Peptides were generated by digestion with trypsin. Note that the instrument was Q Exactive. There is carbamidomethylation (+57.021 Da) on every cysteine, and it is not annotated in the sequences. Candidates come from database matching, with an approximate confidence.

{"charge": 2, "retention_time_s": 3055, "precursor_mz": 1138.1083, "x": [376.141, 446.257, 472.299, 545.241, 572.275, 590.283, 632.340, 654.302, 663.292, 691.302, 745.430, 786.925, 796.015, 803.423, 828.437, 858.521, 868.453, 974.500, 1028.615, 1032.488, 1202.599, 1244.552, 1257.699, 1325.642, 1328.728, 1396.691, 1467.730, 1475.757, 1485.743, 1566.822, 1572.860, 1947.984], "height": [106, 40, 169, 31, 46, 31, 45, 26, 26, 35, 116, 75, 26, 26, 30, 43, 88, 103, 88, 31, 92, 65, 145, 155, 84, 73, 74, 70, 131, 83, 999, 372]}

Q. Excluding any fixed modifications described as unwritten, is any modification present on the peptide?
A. Nope.

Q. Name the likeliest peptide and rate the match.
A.
- LTIPDYPFANDGLILWDAIK: confident

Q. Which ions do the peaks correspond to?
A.
- 446.257: y4
- 632.340: y5
- 745.430: y6
- 858.521: y7
- 1028.615: y9
- 1257.699: y11
- 1328.728: y12
- 1572.860: y14
- 786.925: y14(2+)
- 868.453: y15(2+)
- 1947.984: y17
- 974.500: y17(2+)
- 545.241: internal PFAND

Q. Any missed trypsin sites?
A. None were missed.